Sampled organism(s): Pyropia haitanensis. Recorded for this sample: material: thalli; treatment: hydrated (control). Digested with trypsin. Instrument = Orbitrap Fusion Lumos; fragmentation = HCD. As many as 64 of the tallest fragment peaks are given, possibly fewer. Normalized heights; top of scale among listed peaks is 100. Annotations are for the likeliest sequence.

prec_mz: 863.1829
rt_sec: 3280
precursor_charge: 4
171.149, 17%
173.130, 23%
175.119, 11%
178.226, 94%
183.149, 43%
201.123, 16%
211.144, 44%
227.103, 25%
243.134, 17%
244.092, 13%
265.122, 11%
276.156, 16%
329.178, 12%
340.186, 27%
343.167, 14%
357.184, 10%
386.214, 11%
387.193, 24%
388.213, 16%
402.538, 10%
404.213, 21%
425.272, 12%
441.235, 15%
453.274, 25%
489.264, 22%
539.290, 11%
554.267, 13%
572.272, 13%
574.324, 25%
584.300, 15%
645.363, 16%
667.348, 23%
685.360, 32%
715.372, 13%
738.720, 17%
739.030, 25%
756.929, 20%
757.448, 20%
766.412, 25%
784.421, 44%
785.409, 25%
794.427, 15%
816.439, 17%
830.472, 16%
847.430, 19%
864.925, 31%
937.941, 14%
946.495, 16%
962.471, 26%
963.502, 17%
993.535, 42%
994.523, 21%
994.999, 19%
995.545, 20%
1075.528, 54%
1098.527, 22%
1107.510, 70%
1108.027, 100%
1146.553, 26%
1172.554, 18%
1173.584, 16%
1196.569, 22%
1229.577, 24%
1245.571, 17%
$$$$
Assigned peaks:
  276.156 y2 +EK
  404.213 y3 +Q
  574.324 y5 +AV
  645.363 y6 +A
  962.471 y9 +DTT
  937.941 y17++
  1107.510 y20++ +PEI
  201.123 b2 +TV
  329.178 b3 +Q
  572.272 b6 +DAG
  685.360 b7 +L
  784.421 b8 +V
  387.193 y3-NH3
  1173.584 y11-NH3
  1098.527 y20-H2O++
  554.267 b6-H2O
  667.348 b7-H2O
  766.412 b8-H2O
  173.130 a2
  244.092 internal-DAG
  340.186 internal-IEP
  453.274 internal-PIIE
Match: TVQDAGLVPIIEPEILM[Oxidation]DGDHDIDTTAAVQEK
Probability: 90%
Modified residues: oxidation on M17
Chemical formula: C148H241N37O55S
Theoretical neutral mass: 3448.6919 Da
Precursor mass error: +3.1 ppm
Explained intensity: 34%
Backbone bonds with an ion: 12 of 31
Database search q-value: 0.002
Measured neutral mass: 3448.702 Da
Order not fixed by the main ion series: T1-V2, D4-G6, P9-E12, P13-I15, L16-I23, D24-T26, A28-V29, E31-K32